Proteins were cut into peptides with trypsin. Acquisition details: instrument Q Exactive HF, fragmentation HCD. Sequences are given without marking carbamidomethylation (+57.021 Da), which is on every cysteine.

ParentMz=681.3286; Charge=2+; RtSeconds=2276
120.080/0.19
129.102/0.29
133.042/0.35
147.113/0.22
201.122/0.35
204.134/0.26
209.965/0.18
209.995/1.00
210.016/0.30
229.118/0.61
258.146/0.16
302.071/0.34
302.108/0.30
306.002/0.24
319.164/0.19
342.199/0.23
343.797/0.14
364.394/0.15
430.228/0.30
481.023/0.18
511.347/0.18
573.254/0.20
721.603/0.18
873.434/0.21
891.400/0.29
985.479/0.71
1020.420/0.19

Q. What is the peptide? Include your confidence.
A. DLLEKEGEEDGK
Probability correct: 90%

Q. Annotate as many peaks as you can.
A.
229.118	b2
201.122	a2
891.400	y8
129.102	y1-H2O
204.134	y2
342.199	b3
147.113	y1
319.164	y3

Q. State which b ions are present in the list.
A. b2 and b3.

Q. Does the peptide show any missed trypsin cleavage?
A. The peptide has 1, after K5.